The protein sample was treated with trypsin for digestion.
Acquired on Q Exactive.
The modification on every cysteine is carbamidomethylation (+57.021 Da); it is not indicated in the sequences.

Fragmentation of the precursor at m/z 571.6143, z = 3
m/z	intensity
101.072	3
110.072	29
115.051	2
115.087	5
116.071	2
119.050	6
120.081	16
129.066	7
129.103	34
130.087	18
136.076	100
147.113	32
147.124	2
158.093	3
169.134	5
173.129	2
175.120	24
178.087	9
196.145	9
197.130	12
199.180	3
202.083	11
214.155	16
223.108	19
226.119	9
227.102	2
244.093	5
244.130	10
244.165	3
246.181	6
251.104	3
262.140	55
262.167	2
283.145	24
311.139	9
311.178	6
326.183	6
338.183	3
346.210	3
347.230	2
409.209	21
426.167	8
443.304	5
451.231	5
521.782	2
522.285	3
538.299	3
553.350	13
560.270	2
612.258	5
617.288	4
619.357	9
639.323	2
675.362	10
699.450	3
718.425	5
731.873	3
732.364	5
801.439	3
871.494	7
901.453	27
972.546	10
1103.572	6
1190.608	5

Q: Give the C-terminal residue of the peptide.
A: Lysine [K].

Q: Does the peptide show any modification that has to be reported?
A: Negative.

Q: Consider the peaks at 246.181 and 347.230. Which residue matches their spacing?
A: Difference 101.049, in line with threonine (T) (residue mass 101.048).

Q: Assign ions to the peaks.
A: y1 (147.113), y2 (246.181), y3 (347.230), y6 (699.450), y8 (871.494), y9 (972.546), y10 (1103.572), y11 (1190.608), y12++ (639.323), y15++ (731.873), b2 (251.104), y1-H2O (129.103), y1-NH3 (130.087), a2 (223.108), int(SGG) (202.083), imm(Y) (136.076)

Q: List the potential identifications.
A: {"YSGGASSMTGDRPVTVK": 0.99}